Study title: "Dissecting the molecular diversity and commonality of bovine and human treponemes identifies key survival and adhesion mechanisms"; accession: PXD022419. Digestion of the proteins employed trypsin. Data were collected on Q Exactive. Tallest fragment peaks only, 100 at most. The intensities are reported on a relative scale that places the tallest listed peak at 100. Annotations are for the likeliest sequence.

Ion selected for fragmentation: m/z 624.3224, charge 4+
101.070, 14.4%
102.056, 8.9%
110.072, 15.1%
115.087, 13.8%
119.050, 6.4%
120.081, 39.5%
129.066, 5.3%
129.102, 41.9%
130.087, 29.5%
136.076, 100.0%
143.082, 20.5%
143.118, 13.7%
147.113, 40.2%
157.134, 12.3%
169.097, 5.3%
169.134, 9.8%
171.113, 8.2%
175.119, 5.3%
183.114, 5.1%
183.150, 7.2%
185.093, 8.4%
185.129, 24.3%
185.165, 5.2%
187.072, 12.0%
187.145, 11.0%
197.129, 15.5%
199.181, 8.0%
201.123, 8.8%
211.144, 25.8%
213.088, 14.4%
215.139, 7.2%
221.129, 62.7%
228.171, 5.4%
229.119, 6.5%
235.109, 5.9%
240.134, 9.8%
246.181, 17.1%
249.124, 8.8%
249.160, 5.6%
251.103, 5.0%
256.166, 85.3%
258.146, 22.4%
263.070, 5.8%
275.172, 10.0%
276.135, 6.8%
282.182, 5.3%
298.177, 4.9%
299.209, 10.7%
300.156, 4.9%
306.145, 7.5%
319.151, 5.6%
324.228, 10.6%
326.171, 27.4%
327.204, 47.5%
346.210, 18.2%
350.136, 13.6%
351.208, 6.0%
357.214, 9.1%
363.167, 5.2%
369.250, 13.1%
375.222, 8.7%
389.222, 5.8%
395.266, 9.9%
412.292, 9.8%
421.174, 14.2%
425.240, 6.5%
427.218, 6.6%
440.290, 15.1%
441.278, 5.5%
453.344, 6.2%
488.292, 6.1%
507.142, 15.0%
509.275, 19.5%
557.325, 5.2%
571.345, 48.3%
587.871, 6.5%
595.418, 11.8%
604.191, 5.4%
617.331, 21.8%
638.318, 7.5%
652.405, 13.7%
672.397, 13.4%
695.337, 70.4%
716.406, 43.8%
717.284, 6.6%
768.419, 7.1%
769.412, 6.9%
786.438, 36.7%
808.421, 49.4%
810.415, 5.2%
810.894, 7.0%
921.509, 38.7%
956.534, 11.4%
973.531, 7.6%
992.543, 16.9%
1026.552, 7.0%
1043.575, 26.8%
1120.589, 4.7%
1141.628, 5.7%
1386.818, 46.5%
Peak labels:
y1 +K	147.113
y2 +V	246.181
y10(2+)	587.871
y12 +PD	1386.818
b2 +M(+15.99)D	263.070
b4 +ED	507.142
b5 +P	604.191
b6 +L	717.284
y1-H2O	129.102
y1-NH3	130.087
y2-H2O	228.171
y18-NH3(2+)	1043.575
imm E	102.056
imm Y	136.076
Suggested sequence: M(+15.99)DEDPLLYDPDLTKRPAYVVK
How sure: 90%
Modified residues: oxidation on M1
Backbone bonds with an ion: 8 of 20
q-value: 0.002
Protein: Benzoyl-CoA reductase, subunit C (HMPREF9195_01437, A0AA87NRR8)
Position in protein: 292-312
Order not fixed by the main ion series: M1-D2, E3-D4, L7-D9, P10-D11, L12-V19
Probably mixed in: AALALIGEYAQK (2+), giving b2 143.082, b3 256.166, y2 275.172, b4 327.204, y3 346.210, b5 440.290, y4 509.275, y5 638.318, y6 695.337, y7 808.421, y8 921.509, y9 992.543